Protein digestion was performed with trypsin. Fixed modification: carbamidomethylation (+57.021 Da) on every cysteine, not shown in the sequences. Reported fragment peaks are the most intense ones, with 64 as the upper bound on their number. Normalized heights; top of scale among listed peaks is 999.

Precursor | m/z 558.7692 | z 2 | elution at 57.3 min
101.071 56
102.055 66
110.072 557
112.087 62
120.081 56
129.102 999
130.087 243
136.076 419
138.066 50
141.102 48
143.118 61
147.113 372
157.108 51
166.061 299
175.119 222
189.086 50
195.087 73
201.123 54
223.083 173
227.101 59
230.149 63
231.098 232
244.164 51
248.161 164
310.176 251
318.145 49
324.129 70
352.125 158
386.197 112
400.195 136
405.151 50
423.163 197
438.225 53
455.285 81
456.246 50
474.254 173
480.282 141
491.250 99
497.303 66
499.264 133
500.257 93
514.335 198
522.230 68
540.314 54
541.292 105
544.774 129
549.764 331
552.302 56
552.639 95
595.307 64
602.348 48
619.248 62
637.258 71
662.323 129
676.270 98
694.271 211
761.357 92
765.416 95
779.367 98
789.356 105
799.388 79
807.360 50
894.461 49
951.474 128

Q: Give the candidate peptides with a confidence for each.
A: (fo)-HGEAVDGLYK
Confidence: 85%
Competing matches: other (confidence 15%)

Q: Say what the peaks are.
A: 147.113 y1 | 310.176 y2 | 480.282 y4 | 595.307 y5 | 765.416 y7 | 894.461 y8 | 951.474 y9 | 166.061 b1 | 223.083 b2 | 352.125 b3 | 423.163 b4 | 522.230 b5 | 637.258 b6 | 807.360 b8 | 129.102 y1-H2O | 130.087 y1-NH3 | 405.151 b4-H2O | 619.248 b6-H2O | 676.270 b7-H2O | 789.356 b8-H2O | 138.066 a1 | 195.087 a2 | 324.129 a3 | 779.367 a8 | 549.764 parent-H2O²⁺ | 102.055 E immonium | 110.072 H immonium | 136.076 Y immonium

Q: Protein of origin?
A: Dihydroorotate dehydrogenase (quinone), mitochondrial (Dhodh, O35435), residues 100 to 109.

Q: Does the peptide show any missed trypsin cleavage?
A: Missed cleavages: none.

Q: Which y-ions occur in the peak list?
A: y1, y2, y4, y5, y7, y8 and y9.

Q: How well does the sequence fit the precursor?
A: Error in ppm: -0.8 (calculated m/z 558.7696).